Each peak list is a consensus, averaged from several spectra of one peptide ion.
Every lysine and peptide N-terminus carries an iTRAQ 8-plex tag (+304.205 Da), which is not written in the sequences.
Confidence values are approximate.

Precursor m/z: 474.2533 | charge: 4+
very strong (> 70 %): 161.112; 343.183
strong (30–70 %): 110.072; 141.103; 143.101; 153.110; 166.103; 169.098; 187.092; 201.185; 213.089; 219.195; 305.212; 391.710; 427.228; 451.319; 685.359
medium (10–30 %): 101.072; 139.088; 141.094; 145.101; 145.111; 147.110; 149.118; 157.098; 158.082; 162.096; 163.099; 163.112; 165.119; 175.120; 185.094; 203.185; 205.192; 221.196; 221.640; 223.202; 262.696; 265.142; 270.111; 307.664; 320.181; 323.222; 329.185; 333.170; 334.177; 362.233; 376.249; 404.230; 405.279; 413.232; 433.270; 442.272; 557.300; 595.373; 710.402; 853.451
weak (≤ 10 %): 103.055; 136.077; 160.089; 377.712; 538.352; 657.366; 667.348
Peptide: HN[+0.9840]GAPAFSPDGSK
Confidence in the match: confident
Modified residues: deamidation on N2; Bonds covered: 11 of 12; Protein's organism: Escherichia coli; Order not fixed by the main ion series: F7-S8
Assignments: 451.319 is y1; 538.352 is y2; 595.373 is y3; 710.402 is y4; 404.230 is y5²⁺; 442.272 is b1; 221.640 is b1²⁺; 557.300 is b2; 307.664 is b3²⁺; 685.359 is b4; 343.183 is b4²⁺; 391.710 is b5²⁺; 853.451 is b6; 427.228 is b6²⁺; 667.348 is b4-H2O; 334.177 is b4-H2O²⁺; 657.366 is a4; 270.111 is PDG internal; 110.072 is imm H; 305.212 is whole tag

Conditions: This one is from Escherichia coli. Fragmentation mode: HCD.